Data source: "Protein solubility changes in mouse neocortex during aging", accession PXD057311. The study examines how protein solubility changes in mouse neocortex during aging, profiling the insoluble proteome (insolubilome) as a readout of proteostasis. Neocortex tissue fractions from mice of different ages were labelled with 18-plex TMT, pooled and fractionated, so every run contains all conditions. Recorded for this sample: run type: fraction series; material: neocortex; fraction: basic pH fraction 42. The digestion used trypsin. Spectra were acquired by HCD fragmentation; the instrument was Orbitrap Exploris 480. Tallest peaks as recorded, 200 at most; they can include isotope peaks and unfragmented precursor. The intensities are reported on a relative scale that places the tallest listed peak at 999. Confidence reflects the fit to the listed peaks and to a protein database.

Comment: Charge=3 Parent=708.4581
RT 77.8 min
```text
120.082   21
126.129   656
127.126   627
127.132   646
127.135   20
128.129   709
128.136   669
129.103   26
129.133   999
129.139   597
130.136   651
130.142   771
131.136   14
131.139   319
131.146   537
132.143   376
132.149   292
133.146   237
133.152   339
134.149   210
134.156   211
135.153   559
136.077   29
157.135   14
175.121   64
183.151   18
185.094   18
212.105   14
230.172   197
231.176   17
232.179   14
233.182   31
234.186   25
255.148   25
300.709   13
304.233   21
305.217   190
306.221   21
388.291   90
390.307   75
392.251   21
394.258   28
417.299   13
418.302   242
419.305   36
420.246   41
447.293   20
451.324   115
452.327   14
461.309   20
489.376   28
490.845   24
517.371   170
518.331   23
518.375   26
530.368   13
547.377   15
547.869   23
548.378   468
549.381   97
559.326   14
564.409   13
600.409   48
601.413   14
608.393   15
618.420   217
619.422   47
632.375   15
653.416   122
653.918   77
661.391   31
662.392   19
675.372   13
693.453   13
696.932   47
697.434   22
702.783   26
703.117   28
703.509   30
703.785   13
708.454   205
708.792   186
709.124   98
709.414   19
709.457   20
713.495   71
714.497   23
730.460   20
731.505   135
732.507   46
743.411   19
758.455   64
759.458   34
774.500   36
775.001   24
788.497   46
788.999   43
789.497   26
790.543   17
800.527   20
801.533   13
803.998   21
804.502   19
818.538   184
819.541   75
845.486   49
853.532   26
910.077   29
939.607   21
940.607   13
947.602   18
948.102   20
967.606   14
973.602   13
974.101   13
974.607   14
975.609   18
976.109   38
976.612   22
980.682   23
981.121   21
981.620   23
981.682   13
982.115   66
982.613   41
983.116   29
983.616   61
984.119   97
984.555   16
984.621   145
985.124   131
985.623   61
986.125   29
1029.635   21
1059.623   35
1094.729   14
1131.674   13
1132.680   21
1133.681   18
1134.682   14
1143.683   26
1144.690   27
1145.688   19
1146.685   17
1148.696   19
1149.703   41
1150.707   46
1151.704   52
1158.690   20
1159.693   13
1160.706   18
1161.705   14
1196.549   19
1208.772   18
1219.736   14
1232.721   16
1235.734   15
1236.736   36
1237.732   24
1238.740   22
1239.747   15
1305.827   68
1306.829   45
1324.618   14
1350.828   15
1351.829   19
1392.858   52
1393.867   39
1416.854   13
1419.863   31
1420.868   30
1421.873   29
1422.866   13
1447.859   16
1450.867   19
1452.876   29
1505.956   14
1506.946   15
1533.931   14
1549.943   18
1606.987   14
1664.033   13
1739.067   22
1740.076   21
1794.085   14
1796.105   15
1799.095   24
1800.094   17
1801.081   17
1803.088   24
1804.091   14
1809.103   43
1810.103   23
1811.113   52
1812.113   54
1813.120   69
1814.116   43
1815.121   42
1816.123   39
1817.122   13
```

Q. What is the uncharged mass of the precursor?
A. That works out to 2122.352 Da: (m/z − 1.00728) × 3.

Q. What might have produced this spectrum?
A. [+304.2071]-LVTISPNNK[+304.2071]PK[+304.2071] (high)

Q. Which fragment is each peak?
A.
451.324,y1
548.378,y2
980.682,y3
490.845,y3^2
1094.729,y4
547.869,y4^2
1208.772,y5
1305.827,y6
653.416,y6^2
1392.858,y7
696.932,y7^2
1505.956,y8
1606.987,y9
803.998,y9^2
853.532,y10^2
418.302,b1
517.371,b2
618.420,b3
731.505,b4
818.538,b5
1029.635,b7
1143.683,b8
788.497,b9^2
530.368,y2-18
600.409,b3-18
713.495,b4-18
800.527,b5-18
390.307,a1
489.376,a2
703.509,a4
790.543,a5
702.783,precursor-17^3
708.454,precursor^3
185.094,int. SP
212.105,int. PN
758.455,int. PNNK[+304.2071]
305.217,whole tag
126.129,reporter ion
127.126,reporter ion
127.132,reporter ion
127.135,reporter ion
128.129,reporter ion
128.136,reporter ion
129.133,reporter ion
129.139,reporter ion
130.136,reporter ion
130.142,reporter ion
131.136,reporter ion
131.139,reporter ion
131.146,reporter ion
132.143,reporter ion
132.149,reporter ion
133.146,reporter ion
133.152,reporter ion
134.149,reporter ion
134.156,reporter ion
135.153,reporter ion
306.221,whole tag 13C
419.305,b1 13C
452.327,y1 13C
518.375,b2 13C
549.381,y2 13C
601.413,b3-18 13C
619.422,b3 13C
653.918,y6^2 13C
697.434,y7^2 13C
703.117,precursor-17^3 13C
708.792,precursor^3 13C
709.124,precursor^3 13C2
709.457,precursor^3 13C3
714.497,b4-18 13C
732.507,b4 13C
759.458,int. PNNK[+304.2071] 13C
788.999,b9^2 13C
789.497,b9^2 13C2
801.533,b5-18 13C
804.502,y9^2 13C
819.541,b5 13C
981.682,y3 13C
1144.690,b8 13C
1145.688,b8 13C2
1146.685,b8 13C3
1306.829,y6 13C
1393.867,y7 13C

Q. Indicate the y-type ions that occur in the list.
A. y1, y2, y3, y4, y5, y6, y7, y8, y9 and y10.

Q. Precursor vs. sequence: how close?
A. Calculation gives m/z 708.4505, hence an error of +10.8 ppm.